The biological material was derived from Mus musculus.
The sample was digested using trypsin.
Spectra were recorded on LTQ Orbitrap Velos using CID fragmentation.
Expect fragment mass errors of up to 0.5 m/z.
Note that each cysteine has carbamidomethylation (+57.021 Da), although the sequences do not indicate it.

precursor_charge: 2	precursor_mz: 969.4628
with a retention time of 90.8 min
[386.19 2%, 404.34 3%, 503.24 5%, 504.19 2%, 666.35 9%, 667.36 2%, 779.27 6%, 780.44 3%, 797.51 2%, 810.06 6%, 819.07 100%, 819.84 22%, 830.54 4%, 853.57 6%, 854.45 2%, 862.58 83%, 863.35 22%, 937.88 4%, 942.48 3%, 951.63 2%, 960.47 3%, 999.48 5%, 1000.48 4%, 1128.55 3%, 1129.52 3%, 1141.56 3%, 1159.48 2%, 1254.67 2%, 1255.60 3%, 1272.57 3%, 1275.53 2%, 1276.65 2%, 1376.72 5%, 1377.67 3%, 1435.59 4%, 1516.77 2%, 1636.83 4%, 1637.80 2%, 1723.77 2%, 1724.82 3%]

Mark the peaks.
386.19 y3-H2O | 404.34 y3 | 503.24 y4 | 504.19 y4 isotope | 666.35 y5 | 667.36 y5 isotope | 779.27 y6 | 780.44 y6 isotope | 810.06 y13-H2O++ | 819.07 y13++ | 853.57 y14-H2O++ | 862.58 y14++ | 942.48 y7 | 960.47 parent-H2O++ | 999.48 y8 | 1128.55 y9 | 1141.56 b10-H2O | 1159.48 b10 | 1254.67 b11-H2O | 1272.57 b11 | 1275.53 y10 | 1376.72 y11 | 1377.67 y11 isotope | 1435.59 b12 | 1516.77 b13-H2O | 1636.83 y13 | 1637.80 y13 isotope | 1723.77 y14 | 1724.82 y14 isotope

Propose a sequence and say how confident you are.
TISPYTM[Oxidation]EGYLYVQEK - confident, 99%

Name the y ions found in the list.
y3, y4, y5, y6, y7, y8, y9, y10, y11, y13 and y14.

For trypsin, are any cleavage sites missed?
No missed cleavages.

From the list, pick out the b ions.
b10, b11 and b12.